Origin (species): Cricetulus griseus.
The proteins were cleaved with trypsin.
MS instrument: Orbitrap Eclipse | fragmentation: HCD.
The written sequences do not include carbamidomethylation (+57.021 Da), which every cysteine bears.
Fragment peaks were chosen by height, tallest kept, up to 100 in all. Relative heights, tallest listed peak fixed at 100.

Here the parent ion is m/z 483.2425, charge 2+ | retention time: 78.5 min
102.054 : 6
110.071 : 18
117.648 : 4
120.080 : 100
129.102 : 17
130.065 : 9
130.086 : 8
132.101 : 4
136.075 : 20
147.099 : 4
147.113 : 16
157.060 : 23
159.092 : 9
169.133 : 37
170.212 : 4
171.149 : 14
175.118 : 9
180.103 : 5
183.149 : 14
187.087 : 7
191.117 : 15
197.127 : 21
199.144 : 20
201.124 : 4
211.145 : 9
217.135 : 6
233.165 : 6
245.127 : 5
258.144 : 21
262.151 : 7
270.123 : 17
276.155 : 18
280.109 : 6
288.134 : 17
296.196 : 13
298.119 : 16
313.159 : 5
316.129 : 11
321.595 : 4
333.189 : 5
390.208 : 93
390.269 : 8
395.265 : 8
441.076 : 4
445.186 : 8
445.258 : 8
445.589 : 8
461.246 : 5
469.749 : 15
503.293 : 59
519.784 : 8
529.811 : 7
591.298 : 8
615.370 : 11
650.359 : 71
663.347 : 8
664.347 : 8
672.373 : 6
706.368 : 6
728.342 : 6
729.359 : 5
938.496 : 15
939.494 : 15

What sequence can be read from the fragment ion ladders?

The 2+ precursor ion, m/z 483.2425, has neutral mass 964.470 Da.

y ladder from the C-terminus, baseline water + proton = 19.018:
y1 175.118: +156.100 = R
y2 262.151: +87.033 = S
y3 333.189: +71.038 = A
y4 390.208: +57.019 = G
y5 503.293: +113.085 = L/I
y6 650.359: +147.066 = F
The gap from the last y ion to the whole peptide (MH+) is 315.12, which corresponds to tentatively E + W, order unknown

Putting the steps together: [315.12]FLGASR. This is not a full sequence. L is written for L/I.

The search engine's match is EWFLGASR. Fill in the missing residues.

Gap 315.12 -> EW (315.122)
The whole peptide comes to 964.477 Da, against 964.470 measured.

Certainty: firm
Fragment matches: 102.054 = a(1), 120.080 = F immonium, 159.092 = W immonium, 175.118 = y(1), 245.127 = y(2)-17, 262.151 = y(2), 288.134 = a(2), 298.119 = b(2)-18, 316.129 = b(2), 333.189 = y(3), 390.208 = y(4), 445.186 = b(3)-18, 503.293 = y(5), 650.359 = y(6)